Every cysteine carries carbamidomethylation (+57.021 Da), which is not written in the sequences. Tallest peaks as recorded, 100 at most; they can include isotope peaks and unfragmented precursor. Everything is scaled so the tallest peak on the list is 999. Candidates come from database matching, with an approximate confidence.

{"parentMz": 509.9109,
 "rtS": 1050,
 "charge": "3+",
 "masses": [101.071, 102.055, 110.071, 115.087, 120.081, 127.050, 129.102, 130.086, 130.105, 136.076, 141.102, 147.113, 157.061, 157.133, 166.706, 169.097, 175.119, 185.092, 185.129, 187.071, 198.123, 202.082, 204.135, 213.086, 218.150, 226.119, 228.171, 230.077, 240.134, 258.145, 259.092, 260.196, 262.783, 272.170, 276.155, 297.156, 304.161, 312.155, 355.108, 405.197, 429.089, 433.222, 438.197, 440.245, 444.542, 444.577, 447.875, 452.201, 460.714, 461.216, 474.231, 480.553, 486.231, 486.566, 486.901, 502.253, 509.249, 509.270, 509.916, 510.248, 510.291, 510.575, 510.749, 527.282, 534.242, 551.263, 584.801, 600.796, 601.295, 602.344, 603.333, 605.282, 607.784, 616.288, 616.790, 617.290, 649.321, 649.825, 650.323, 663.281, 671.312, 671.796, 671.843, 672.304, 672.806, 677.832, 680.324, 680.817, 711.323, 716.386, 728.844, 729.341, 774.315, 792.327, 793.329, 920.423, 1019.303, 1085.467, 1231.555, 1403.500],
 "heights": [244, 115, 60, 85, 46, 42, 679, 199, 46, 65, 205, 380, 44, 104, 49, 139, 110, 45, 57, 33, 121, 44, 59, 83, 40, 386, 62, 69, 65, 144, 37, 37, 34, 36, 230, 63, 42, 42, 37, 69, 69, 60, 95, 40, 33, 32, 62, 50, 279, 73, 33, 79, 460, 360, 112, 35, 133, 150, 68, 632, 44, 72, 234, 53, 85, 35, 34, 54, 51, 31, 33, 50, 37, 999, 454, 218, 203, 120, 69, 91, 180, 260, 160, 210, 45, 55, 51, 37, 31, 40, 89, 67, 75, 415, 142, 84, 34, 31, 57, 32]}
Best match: APQPDVKEEEEEK, 0.99
Mods: none
Chemical formula: C64H102N16O27
Monoisotopic mass: 1526.7100 Da
Bonds covered: 10 of 12
Protein match: Calnexin (CANX, P27824)
Location: 519-531
Interpreted peaks: 101.071 is Imm-Q, 102.055 is Imm-E, 129.102 is y1-18, 130.086 is y1-17, 130.105 is y1-18 isotope, 141.102 is a2, 147.113 is y1, 169.097 is b2, 185.092 is int PD-28, 198.123 is int PQ-28, 213.086 is int PD, 226.119 is int PQ, 228.171 is int VK, 258.145 is y2-18, 259.092 is int EE, 276.155 is y2, 297.156 is b3, 312.155 is int PDV, 405.197 is y3, 433.222 is b8^2+, 438.197 is int PQPD, 452.201 is y7-17^2+, 460.714 is y7^2+, 461.216 is y7^2+ isotope, 486.231 is y12^3+, 486.566 is y12^3+ isotope, 486.901 is y12^3+ 2nd isotope, 534.242 is y4, 607.784 is y10-17^2+, 616.288 is y10^2+, 616.790 is y10^2+ isotope, 617.290 is y10^2+ 2nd isotope, 663.281 is y5, 671.312 is y11-18^2+, 671.796 is y11-17^2+, 672.304 is y11-17^2+ isotope, 672.806 is y11-17^2+ 2nd isotope, 680.324 is y11^2+, 728.844 is y12^2+, 729.341 is y12^2+ isotope, 774.315 is y6-18, 792.327 is y6, 793.329 is y6 isotope, 920.423 is y7, 1231.555 is y10

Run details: Biological source: Homo sapiens. Fragmentation = HCD.